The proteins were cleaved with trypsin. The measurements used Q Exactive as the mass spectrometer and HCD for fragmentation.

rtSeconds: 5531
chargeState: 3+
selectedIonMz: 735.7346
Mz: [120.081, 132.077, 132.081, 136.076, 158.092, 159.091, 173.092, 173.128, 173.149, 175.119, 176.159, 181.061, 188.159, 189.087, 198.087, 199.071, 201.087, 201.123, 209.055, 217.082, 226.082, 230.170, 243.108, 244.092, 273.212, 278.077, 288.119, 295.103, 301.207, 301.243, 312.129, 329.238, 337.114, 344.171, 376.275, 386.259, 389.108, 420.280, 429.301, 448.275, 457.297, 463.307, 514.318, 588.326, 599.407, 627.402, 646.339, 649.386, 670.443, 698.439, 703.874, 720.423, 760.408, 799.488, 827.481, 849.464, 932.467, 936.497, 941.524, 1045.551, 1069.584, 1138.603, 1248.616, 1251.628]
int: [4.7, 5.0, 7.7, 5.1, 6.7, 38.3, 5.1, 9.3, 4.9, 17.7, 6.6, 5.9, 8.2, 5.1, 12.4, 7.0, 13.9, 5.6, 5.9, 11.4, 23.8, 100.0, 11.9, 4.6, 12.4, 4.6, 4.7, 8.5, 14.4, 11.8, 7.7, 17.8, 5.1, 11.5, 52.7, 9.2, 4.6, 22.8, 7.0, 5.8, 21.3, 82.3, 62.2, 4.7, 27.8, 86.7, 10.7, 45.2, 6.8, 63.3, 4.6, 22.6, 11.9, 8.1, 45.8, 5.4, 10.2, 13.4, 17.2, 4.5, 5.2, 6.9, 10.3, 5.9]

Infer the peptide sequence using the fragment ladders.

For the precursor at m/z 735.7346 in charge state 3+, the neutral mass is 2204.182 Da.

y ions in order from the C-terminus, measured from water plus a proton (19.018):
y1 376.275: +357.257 = K(+229.16)
y2 463.307: +87.032 = S
y3 649.386: +186.079 = W
y4 720.423: +71.037 = A
y5 849.464: +129.041 = E
y6 936.497: +87.033 = S
The gap from the last y ion to the whole peptide (MH+) is 1268.69, which corresponds to an unassigned stretch

b ladder (N-terminus first), start = proton (1.007):
b1 329.238: +328.231 = V with the terminal +229.16
b2 386.259: +57.021 = G
b3 457.297: +71.038 = A
b4 514.318: +57.021 = G
b5 627.402: +113.084 = L/I
b6 698.439: +71.037 = A
b7 827.481: +129.042 = E
b8 941.524: +114.043 = N
b9 1069.584: +128.060 = Q

Joining the ladders at b 1069.584 and y 936.497: 200.12 = possibly L/I + S, or T + V (order not shown)

These singly charged ions give only part of the sequence: (tmt)-VGAGLAENQ(200.12 Da)SEAWSK(tmt). I and L are not distinguished.

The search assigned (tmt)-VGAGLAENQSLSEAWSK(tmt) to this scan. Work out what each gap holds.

SL weighs 200.116, for the gap of 200.12.
Calculated mass 2204.184 Da; observed 2204.182 Da.

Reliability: 99%
Peak annotations: y1 376.275, y2 463.307, y3 649.386, y4 720.423, y5 849.464, y6 936.497, b1 329.238, b2 386.259, b3 457.297, b4 514.318, b5 627.402, b6 698.439, b7 827.481, b8 941.524, b9 1069.584, b10-H2O 1138.603, a1 301.243, a3 429.301, a5 599.407, a6 670.443, a7 799.488, internal AE-CO 173.092, internal SL-CO 173.128, internal SE-CO 189.087, internal SE-H2O 199.071, internal AE 201.087, internal SL 201.123, internal SE 217.082, internal EN-H2O 226.082, internal NQ 243.108, internal EN 244.092, internal SEA 288.119, imm(W) 159.091, whole tag 230.170